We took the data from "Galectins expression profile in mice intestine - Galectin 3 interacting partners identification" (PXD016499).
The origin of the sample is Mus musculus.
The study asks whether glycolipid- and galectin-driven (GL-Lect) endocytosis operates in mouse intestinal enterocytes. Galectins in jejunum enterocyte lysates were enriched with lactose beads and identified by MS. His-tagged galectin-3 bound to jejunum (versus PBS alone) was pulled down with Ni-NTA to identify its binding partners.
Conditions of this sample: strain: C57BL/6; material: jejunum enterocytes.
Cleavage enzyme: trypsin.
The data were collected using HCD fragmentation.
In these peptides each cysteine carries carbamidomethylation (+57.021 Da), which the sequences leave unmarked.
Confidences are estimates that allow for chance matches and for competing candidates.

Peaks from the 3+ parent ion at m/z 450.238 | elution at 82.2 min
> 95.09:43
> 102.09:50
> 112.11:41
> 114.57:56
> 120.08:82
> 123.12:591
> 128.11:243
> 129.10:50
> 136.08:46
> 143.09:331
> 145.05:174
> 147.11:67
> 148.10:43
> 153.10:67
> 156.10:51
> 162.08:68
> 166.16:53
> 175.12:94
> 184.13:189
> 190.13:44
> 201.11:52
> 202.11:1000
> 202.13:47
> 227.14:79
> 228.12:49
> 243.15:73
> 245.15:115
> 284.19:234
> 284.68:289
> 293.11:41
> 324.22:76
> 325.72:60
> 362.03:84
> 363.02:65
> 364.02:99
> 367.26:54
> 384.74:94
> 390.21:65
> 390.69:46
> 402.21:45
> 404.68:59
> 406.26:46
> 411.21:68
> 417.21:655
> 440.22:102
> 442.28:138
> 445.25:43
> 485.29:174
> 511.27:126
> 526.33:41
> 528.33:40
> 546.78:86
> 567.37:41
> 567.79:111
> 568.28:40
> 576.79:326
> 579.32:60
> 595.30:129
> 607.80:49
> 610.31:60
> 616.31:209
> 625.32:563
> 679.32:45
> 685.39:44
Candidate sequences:
* VPMLELSVPGIR with a calcium ion in place of two protons (+37.947 Da); the site is not settled, 40%
Measured neutral mass: 1347.692 Da
Interpreted peaks:
  175.12 y1
  417.21 y11^3+
  442.28 y4
  511.27 y9^2+
  567.79 y10-H2O^2+
  568.28 y10-NH3^2+
  576.79 y10^2+
  616.31 y11-H2O^2+
  625.32 y11^2+